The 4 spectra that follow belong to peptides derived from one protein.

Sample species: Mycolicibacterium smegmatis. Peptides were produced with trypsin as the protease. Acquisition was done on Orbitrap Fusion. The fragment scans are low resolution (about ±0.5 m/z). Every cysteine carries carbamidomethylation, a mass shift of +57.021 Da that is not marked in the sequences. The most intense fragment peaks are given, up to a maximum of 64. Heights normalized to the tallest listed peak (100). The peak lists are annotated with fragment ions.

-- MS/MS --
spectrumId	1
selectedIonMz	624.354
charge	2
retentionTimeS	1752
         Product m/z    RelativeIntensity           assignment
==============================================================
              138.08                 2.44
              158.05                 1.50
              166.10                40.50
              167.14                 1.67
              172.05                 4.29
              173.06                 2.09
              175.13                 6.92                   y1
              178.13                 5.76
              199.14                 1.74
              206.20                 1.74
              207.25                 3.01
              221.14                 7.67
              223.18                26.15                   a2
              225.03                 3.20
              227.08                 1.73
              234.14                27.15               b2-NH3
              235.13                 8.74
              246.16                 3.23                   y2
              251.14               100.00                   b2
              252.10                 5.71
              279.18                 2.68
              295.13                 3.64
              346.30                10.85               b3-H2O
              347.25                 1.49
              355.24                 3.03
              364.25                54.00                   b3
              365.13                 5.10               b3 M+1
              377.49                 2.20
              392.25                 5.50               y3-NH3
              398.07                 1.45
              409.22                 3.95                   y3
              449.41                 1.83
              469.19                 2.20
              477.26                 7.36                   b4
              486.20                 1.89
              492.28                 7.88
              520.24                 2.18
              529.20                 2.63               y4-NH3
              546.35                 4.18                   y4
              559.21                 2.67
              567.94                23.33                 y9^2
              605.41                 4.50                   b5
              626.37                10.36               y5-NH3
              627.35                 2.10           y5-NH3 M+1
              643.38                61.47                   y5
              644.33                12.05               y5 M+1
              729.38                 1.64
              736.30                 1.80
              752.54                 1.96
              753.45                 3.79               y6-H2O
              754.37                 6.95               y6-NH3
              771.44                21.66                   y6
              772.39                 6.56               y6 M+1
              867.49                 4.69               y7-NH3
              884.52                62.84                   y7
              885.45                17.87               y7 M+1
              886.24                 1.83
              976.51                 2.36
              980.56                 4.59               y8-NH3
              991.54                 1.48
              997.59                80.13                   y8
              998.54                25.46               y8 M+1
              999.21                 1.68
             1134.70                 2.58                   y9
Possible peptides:
- IHLLQPHYAR | 0.99

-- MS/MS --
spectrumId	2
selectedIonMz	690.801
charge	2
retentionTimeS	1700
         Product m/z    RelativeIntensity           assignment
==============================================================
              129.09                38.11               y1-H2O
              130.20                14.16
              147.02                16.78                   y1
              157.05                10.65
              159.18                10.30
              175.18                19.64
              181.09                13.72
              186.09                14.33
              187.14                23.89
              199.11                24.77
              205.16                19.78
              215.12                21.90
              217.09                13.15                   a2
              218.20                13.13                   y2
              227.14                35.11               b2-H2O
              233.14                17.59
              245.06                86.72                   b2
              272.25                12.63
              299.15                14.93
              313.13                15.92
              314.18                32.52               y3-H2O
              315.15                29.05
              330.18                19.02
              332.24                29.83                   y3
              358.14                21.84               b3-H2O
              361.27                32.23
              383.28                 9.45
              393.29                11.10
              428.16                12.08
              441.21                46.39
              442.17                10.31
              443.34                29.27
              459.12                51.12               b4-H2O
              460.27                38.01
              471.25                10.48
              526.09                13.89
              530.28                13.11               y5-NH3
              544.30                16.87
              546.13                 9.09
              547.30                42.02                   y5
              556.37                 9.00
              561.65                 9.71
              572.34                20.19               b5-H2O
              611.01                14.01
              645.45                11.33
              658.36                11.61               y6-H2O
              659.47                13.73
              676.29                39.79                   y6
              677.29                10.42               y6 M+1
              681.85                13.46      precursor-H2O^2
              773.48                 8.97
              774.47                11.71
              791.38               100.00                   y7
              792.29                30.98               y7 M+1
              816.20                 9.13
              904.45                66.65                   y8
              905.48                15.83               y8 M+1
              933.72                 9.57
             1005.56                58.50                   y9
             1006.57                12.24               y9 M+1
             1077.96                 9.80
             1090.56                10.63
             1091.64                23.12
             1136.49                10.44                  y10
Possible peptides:
- EDMTLDESQNAK | 0.99

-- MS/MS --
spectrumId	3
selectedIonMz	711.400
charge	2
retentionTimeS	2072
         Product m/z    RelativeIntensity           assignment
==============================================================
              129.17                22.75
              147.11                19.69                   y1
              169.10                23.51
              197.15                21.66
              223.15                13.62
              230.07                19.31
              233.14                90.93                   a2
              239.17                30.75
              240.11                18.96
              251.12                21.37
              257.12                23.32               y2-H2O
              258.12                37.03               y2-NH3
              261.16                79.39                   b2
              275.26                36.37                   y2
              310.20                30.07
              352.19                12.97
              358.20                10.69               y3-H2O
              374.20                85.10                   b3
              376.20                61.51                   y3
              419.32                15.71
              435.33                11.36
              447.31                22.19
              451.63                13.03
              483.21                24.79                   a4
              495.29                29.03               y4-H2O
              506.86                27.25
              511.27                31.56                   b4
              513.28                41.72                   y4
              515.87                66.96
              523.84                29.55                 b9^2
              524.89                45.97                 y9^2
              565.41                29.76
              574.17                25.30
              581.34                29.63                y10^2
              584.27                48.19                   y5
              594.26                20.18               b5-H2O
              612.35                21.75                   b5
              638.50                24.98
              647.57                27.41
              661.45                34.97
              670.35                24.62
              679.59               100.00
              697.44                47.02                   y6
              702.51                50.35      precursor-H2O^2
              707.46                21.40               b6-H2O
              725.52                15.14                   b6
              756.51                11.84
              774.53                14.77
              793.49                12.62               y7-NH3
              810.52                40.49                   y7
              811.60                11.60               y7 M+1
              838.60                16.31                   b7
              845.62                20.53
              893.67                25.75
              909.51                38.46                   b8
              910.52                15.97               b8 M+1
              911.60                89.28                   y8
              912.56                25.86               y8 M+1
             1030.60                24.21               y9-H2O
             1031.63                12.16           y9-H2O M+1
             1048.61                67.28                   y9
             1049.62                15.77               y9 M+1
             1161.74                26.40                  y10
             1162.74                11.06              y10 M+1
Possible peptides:
- M(ox)LLHTILAHTQK | 0.99

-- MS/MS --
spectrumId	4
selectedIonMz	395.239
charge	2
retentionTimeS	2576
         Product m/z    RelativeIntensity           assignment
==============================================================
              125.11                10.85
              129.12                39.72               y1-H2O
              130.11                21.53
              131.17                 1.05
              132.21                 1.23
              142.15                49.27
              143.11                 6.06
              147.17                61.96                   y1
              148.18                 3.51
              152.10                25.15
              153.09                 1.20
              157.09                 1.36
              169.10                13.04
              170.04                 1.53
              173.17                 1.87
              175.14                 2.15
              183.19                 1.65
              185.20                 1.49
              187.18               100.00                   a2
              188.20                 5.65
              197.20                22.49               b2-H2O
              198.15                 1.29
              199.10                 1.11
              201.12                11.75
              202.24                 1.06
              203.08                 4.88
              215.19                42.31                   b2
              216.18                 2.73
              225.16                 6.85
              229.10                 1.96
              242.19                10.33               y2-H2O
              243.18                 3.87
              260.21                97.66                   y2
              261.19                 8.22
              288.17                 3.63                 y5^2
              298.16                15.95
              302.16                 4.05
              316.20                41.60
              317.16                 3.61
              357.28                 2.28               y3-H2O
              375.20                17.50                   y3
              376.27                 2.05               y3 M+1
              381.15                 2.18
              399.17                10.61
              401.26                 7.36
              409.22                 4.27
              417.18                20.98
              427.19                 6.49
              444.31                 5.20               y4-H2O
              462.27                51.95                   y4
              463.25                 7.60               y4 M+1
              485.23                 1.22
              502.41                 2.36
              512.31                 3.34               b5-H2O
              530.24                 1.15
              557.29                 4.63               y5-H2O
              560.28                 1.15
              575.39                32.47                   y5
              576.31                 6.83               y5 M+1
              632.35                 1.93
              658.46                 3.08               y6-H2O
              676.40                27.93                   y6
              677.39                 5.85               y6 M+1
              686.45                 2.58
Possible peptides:
- LTISDLK | 0.99

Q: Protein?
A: Methoxy mycolic acid synthase 1 (MSMEG_0913, A0QQX8).

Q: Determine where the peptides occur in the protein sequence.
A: EDMTLDESQNAK (44-55), MLLHTILAHTQK (167-178), LTISDLK (187-193), IHLLQPHYAR (228-237).

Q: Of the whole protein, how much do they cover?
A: Coverage: 41 of 290 residues, 14%.